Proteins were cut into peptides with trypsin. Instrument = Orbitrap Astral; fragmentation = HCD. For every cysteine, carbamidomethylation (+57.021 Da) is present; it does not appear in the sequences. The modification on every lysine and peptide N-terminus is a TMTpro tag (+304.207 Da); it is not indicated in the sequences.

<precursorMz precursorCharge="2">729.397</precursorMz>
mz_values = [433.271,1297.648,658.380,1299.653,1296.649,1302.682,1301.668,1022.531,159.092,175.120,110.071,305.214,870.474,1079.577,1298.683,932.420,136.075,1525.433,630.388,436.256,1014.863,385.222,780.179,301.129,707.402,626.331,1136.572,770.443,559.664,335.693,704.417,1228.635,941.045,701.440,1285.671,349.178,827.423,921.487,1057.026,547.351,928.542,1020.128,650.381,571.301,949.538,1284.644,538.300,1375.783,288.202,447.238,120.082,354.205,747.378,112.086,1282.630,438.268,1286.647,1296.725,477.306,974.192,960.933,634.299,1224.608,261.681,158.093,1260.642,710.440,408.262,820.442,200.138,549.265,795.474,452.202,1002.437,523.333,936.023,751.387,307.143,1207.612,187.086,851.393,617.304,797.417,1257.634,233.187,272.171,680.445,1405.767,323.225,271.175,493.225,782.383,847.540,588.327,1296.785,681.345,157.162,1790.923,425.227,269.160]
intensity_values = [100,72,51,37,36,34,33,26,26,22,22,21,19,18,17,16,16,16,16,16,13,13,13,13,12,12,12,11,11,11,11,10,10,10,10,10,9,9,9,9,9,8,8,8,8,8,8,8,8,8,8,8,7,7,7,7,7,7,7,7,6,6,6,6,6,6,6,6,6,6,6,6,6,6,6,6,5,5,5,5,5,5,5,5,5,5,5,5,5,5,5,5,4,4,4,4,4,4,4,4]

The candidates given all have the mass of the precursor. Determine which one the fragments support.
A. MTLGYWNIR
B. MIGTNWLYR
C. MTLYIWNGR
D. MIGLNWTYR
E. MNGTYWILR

A
Matched b and y ions stand at 10 for A, 5 for B, 5 for C, 3 for D and 4 for E.

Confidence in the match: 0.99
Peak identities: 112.086 -> imm. R-17, 136.075 -> imm. Y, 158.093 -> y1-17, 159.092 -> imm. W, 175.120 -> y1, 271.175 -> y2-17, 288.202 -> y2, 305.214 -> intact tag, 385.222 -> y3-17, 408.262 -> a1, 436.256 -> b1, 571.301 -> y4-17, 588.327 -> y4, 650.381 -> b3, 707.402 -> b4, 751.387 -> y5, 870.474 -> b5, 921.487 -> y7, 1022.531 -> y8